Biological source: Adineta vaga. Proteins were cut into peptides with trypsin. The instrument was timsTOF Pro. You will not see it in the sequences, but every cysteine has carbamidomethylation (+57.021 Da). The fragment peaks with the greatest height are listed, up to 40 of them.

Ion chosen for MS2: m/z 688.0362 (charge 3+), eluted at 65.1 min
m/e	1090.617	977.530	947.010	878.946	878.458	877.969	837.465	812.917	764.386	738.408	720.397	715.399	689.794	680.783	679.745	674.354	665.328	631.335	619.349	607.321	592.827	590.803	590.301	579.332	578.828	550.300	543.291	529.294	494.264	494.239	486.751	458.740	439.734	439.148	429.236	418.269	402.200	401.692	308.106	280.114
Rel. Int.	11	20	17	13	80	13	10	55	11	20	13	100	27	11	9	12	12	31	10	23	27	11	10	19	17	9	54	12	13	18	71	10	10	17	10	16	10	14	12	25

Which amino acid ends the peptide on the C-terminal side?
That is lysine (K).

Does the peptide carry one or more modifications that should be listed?
No modification to report.

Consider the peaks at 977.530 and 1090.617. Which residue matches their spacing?
The spacing comes out at 113.087. That corresponds to leucine or isoleucine (L/I), residue mass 113.084.

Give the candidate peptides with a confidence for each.
AVHDAILHDLVYPAEITGK (almost certain, 99%)

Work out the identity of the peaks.
y_4+	418.269
b_8++	429.236
y_8++	439.734
b_9++	486.751
b_5+	494.239
y_5-H2O+	529.294
b_10++	543.291
b_11++	592.827
b_6+	607.321
y_17+++	631.335
b_12++	674.354
y_7+	715.399
b_7+	720.397
y_16++	877.969
y_8+	878.458
y_9+	977.530
y_10+	1090.617